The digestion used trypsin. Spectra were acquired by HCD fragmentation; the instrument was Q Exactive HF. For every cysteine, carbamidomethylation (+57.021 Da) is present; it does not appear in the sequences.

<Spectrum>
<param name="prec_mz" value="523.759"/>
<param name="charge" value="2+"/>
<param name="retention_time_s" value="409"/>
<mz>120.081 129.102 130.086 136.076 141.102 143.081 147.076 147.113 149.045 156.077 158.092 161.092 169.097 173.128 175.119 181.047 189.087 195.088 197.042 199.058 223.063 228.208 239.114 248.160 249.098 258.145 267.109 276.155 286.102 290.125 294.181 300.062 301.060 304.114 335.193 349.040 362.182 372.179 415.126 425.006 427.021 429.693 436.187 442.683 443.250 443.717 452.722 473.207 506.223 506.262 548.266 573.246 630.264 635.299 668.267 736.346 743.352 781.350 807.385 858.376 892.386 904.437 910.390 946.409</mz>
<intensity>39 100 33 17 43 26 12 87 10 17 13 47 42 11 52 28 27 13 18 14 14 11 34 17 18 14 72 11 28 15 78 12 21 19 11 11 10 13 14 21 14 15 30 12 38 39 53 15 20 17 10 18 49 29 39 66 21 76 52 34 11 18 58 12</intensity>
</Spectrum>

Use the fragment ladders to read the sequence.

The precursor appears at m/z 523.759 with charge 2+; its neutral mass is 1045.503 Da.

The y series is read from the C-terminus and starts from water plus a proton (19.018):
y1 147.113: +128.095 = K
y? 548.266: +401.153 = residues left unassigned
y? 635.299: +87.033 = S
y? 736.346: +101.047 = T
y? 807.385: +71.039 = A
y? 904.437: +97.052 = P
From the last y ion to the intact peptide (MH+): 142.07 = perhaps A + A

What the steps support is [142.07]PATS[401.153]K; they leave the rest open.

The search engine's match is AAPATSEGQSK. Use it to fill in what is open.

The gap of 142.07 is AA, calculated 142.074.
The gap of 401.153 is EGQS, calculated 401.155.
Peptide mass: 1045.504 Da (calculated).

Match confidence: high
Peaks accounted for: y1-H2O 129.102, y1-NH3 130.086, b2 143.081, y1 147.113, y9-H2O²⁺ 443.717, y9²⁺ 452.722, y5 548.266, y6 635.299, y7 736.346, y8 807.385, y9 904.437